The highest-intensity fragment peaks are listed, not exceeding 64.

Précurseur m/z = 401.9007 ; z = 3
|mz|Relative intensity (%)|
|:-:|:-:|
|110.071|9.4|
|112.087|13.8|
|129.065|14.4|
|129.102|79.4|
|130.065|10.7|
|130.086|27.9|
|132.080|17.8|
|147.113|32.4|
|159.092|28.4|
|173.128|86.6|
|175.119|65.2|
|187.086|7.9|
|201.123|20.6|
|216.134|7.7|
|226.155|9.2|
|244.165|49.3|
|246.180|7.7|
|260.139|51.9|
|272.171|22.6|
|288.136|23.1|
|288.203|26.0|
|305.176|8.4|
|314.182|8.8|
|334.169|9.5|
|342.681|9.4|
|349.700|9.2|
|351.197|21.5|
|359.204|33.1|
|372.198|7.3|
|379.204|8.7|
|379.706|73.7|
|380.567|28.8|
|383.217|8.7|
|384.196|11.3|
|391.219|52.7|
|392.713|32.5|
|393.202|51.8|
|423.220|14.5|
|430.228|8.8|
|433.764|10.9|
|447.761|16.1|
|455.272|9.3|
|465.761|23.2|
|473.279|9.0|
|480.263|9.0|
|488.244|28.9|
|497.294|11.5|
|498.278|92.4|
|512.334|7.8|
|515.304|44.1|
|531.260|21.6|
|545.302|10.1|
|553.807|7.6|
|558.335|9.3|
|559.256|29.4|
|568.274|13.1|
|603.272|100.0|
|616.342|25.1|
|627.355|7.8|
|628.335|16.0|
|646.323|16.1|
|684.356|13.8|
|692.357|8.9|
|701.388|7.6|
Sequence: GRIGKDAM[+15.9949]IVK (strong)
Mods: oxidation on M8
Calculated monoisotopic mass: 1202.6805 Da
Backbone bonds with an ion: 6 of 10
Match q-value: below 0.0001
Protein match: Large ribosomal subunit protein bL19 (rplS, B2UM93)
Species: Akkermansia muciniphila
Precursor neutral mass: 1202.680 Da
Stretches of unproven order: G1-K5
Assigned peaks: 112.087 -> R-17 immonium, 129.102 -> y1-18, 130.086 -> y1-17, 147.113 -> y1, 246.180 -> y2, 305.176 -> b6-18(2+), 314.182 -> b6(2+), 349.700 -> b7(2+), 380.567 -> parent-64(3+), 423.220 -> b8(2+), 512.334 -> b5, 627.355 -> b6, 692.357 -> y6

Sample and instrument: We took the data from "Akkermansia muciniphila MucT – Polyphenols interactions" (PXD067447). Sampled organism(s): Akkermansia muciniphila ATCC BAA-835. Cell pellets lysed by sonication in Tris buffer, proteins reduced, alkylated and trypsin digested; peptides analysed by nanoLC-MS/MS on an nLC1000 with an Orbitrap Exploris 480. The sample: strain: MucT (ATCC BAA-835); material: cells; medium: basal medium; treatment: vehicle control; time: 21 h. The protease here was trypsin. Note that the data were acquired on Orbitrap Exploris 480 with HCD fragmentation.